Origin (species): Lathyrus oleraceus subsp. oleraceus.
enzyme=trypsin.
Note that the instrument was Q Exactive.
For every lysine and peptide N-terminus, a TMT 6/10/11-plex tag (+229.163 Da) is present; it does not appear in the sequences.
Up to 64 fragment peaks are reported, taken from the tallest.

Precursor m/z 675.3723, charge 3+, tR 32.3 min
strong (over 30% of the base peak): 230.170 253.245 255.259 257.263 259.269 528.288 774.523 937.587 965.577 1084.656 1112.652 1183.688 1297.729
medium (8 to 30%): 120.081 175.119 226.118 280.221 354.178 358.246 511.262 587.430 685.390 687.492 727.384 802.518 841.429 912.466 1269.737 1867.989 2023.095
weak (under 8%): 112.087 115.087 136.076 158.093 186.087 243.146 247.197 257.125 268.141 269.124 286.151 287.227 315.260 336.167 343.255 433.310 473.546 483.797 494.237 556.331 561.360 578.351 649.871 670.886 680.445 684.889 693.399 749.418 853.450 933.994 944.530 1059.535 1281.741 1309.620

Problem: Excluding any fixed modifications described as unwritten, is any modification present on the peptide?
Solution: None.

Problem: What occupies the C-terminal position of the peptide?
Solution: Arginine, R.

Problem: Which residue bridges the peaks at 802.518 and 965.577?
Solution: With a residue mass of 163.063, tyrosine (Y) matches the gap of 163.059.

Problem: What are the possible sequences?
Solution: {"KQSYFANAQPQQR": "almost certain"}

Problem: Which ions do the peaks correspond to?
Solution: 112.09 -> R-17 immonium, 120.08 -> F immonium, 136.08 -> Y immonium, 158.09 -> y1-17, 175.12 -> y1, 230.17 -> tag ion, 257.13 -> internal ANA, 286.15 -> y2-17, 354.18 -> internal QPQ, 358.25 -> b2^2, 511.26 -> y4-17, 528.29 -> y4, 587.43 -> b1, 684.89 -> b8^2, 687.49 -> a2, 727.38 -> y6, 774.52 -> a3, 802.52 -> b3, 841.43 -> y7, 912.47 -> y8, 937.59 -> a4, 965.58 -> b4, 1059.54 -> y9, 1084.66 -> a5, 1112.65 -> b5, 1183.69 -> b6, 1269.74 -> a7, 1297.73 -> b7, 1309.62 -> y11

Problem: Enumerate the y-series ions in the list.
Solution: y1, y4, y6, y7, y8, y9 and y11.

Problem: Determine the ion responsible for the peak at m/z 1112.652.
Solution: The annotation at m/z 1112.652 is b5, which stands for the first 5 residues (KQSYF), charge 1+.

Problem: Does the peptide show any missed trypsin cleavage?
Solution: The count is 1, after K1.

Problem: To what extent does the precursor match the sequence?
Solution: From the calculated m/z, 675.3741, an error of -2.7 ppm follows.